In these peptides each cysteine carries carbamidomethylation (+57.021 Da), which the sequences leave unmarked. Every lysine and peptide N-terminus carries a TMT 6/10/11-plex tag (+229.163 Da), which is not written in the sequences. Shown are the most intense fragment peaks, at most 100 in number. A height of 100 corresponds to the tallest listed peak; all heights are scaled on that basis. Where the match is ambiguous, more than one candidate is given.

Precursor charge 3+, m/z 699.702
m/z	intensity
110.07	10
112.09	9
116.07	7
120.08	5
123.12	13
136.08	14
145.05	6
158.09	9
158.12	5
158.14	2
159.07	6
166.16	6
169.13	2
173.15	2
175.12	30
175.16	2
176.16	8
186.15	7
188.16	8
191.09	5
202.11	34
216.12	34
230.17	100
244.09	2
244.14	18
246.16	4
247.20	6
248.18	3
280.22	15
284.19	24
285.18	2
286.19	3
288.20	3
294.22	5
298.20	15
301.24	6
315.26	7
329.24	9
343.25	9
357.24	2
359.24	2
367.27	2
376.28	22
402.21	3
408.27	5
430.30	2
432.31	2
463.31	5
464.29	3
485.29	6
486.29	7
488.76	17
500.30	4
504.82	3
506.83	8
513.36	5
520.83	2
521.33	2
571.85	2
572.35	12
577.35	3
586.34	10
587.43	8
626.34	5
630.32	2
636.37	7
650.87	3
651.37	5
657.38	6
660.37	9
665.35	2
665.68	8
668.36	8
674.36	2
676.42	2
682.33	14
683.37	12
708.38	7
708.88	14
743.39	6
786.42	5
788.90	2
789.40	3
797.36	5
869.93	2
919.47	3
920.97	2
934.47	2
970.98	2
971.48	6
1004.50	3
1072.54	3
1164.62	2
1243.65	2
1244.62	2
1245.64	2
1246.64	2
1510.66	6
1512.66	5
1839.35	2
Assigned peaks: [(112.09, "immonium R-NH3"), (136.08, "immonium Y"), (158.09, "y1-NH3+"), (175.12, "y1+"), (230.17, "whole tag"), (246.16, "y2+"), (294.22, "b1++"), (359.24, "y3+"), (504.82, "b5++"), (587.43, "b1+"), (650.87, "b7++"), (682.33, "y5+"), (708.38, "b8++"), (797.36, "y6+"), (869.93, "b10++"), (1510.66, "y12+")]
Match: KPVD(-18.01)QYEDCYLAR
Estimated confidence: 0.85
Alternative assignments: none
Modified residues: dehydration on D4
Formula: C88[13C]8H147N21[15N]2O27S
Cleavages seen: 7 of 12
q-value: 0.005
Protein's organism: Mus musculus
Measured neutral mass: 2096.084 Da
Residues the ladder does not order: P2-Q5, Y6-E7, C9-Y10

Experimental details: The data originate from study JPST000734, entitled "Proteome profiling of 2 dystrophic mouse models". The sample under study is from Mus musculus. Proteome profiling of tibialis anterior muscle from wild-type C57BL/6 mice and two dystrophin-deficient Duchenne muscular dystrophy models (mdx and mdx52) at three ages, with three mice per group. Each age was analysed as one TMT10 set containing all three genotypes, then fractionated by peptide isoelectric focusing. Sample details: strain: C57BL/6 background; material: tibialis anterior muscle; health: mixed: healthy and Duchenne muscular dystrophy models; time: 80 weeks of age; multiplexed genotypes: wild type, mdx, mdx52 (3 mice each); fraction: IEF fraction 58. The sample was digested using trypsin. Which instrument and fragmentation? Q Exactive and HCD.